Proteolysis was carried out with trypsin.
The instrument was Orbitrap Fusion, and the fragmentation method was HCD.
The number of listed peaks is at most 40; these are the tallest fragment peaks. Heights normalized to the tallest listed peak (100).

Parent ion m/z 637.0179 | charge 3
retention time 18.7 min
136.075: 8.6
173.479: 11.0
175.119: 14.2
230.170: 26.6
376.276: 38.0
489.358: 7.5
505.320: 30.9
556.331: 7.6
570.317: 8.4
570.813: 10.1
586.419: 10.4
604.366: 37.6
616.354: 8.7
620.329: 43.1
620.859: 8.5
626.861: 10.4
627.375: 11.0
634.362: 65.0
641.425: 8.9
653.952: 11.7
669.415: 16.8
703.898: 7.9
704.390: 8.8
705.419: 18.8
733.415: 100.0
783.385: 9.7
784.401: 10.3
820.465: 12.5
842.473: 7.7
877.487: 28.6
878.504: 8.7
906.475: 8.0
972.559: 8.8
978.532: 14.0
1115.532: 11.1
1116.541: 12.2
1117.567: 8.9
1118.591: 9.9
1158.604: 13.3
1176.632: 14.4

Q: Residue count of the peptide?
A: Peptide length = 14 residues.

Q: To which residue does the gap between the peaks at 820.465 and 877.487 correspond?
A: The residue matching the gap of 57.022 is glycine (G), residue mass 57.021.

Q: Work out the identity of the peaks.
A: y1 +K(+229.16) (376.276), y2 +E (505.320), y3 +E (634.362), y5 +SV (820.465), y6 +G (877.487), y7 +T (978.532), b4 (620.329), b5 +L (733.415), y3-H2O (616.354), b4-CH4SO (556.331), b5-CH4SO (669.415), b10-H2O (1158.604), a5 (705.419), intact tag (230.170)

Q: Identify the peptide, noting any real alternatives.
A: (+229.16)-VSM(+15.99)GLPTTGSVEEK(+229.16), 99%

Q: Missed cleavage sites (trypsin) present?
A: No missed cleavages.

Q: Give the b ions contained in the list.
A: b4 and b5.